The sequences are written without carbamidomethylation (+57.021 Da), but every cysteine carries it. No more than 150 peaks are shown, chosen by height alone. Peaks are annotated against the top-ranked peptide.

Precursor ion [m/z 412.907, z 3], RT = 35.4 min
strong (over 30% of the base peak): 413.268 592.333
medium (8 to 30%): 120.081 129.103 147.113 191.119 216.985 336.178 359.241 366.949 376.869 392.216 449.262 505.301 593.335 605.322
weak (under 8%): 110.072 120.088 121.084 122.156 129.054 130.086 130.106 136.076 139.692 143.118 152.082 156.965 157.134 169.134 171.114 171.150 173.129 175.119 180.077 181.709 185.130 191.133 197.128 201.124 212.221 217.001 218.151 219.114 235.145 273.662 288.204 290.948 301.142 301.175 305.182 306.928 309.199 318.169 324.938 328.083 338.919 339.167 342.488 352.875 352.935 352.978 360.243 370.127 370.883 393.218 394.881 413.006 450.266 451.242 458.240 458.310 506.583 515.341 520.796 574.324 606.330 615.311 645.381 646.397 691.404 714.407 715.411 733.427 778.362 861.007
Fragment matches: {"147.113": "y1", "218.151": "y2", "305.182": "y3", "392.216": "y4", "505.301": "y5", "592.333": "y6", "691.404": "y7", "180.077": "b1", "336.178": "b2", "449.262": "b3", "273.662": "b4 2+", "645.381": "b5", "129.103": "y1-H2O", "130.086": "y1-NH3", "201.124": "y2-NH3", "574.324": "y6-H2O", "318.169": "b2-H2O", "714.407": "b6-H2O", "152.082": "a1", "110.072": "imm(H)", "130.106": "y1-H2O isotope", "393.218": "y4 isotope", "450.266": "b3 isotope", "593.335": "y6 isotope", "715.411": "b6-H2O isotope"}
Ranking: {"[Acetyl]-HRLPVSLSSAK": "confident, 99%"}
Chemical formula: C54H93N17O16
Calculated monoisotopic mass: 1235.6986 Da
Source protein: Fibroblast growth factor 19 (FGF19, O95750)
Residues: 139-149
Taxon: Homo sapiens

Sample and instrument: Species of origin: Homo sapiens. The protease used was trypsin. Fragmentation = HCD.